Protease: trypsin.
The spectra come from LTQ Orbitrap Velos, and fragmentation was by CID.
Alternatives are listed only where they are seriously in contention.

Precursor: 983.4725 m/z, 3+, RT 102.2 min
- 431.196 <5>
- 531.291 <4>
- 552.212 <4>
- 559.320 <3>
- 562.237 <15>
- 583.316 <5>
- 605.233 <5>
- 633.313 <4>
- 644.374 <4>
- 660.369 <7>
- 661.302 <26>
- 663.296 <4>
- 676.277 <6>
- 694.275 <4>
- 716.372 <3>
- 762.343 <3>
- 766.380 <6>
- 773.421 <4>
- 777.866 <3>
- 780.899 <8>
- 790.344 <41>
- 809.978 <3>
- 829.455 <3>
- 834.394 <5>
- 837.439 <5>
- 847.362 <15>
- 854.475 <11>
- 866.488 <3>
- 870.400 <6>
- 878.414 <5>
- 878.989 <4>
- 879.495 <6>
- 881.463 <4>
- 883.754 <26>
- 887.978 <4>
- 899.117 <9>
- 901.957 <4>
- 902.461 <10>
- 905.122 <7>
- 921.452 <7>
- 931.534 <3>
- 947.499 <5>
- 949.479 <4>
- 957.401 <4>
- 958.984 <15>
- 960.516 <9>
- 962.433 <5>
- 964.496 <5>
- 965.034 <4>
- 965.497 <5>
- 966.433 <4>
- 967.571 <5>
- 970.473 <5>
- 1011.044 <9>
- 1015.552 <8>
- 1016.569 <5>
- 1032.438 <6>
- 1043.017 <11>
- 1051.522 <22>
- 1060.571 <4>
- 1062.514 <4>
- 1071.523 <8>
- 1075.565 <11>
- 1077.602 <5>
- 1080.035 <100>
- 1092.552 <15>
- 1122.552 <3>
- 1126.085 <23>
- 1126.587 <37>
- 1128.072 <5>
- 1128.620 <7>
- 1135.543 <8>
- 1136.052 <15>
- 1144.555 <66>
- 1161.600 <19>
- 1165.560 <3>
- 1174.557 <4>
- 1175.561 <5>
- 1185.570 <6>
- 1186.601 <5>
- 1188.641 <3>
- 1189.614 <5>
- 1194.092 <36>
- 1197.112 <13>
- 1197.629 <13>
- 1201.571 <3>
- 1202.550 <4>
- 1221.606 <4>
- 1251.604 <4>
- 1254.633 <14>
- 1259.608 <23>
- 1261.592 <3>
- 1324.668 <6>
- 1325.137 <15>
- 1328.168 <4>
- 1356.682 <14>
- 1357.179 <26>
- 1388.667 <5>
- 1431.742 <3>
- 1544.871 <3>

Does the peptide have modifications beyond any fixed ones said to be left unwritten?
Negative.

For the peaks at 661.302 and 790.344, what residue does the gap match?
The step is 129.042; glutamate (E) has residue mass 129.043 and matches it.

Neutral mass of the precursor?
The neutral mass is 2947.396 Da, from (m/z − 1.00728) × 3.

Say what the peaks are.
583.316 y5
854.475 y8 +SAI
967.571 y9 +L
780.899 y14^2+
837.439 y15^2+ +I
901.957 y16^2+ +E
958.984 y17^2+ +N
1051.522 y19^2+ +QG
1080.035 y20^2+ +G
1144.555 y21^2+ +E
1194.092 y22^2+ +V
1259.608 y23^2+ +M
1325.137 y24^2+ +M
883.754 y24^3+
921.452 y25^3+ +I
431.196 b4
562.237 b5 +M
661.302 b6 +V
790.344 b7 +E
847.362 b8 +G
1032.438 b10 +QG
1043.017 y19-NH3^2+
1071.523 y20-NH3^2+
1135.543 y21-H2O^2+
1136.052 y21-NH3^2+
1185.570 y22-NH3^2+
957.401 b9-H2O
633.313 a6

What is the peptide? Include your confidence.
1. DAIMMVEGQGNEISEETFLSAIDLAHK	98%